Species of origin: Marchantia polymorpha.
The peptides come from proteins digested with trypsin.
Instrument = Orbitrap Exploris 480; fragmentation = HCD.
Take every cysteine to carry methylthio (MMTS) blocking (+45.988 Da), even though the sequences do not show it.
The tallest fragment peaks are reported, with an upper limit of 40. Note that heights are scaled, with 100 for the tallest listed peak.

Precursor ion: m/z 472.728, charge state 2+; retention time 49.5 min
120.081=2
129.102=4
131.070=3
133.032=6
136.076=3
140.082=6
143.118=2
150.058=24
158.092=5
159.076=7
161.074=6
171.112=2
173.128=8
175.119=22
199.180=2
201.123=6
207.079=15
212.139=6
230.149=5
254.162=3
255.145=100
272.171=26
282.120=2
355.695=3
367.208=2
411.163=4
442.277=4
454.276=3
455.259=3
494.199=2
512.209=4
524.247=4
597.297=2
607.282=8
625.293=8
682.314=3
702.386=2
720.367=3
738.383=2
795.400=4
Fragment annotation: a2 = 143.12, y1 = 150.06, b2 = 171.11, y2 = 207.08, a3 = 230.15, int. GSH = 282.12, int. GSHE = 411.16, b5 = 524.25, a6 = 597.30, b6-H2O = 607.28, b6 = 625.29, b7-H2O = 720.37, b7 = 738.38, b8 = 795.40
Peptide call: IGSHETLGM
Conf.: 99%
Explained intensity: 26% | Cleavages seen: 5 of 8 | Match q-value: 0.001 | Peptide ends: one end was not made by the enzyme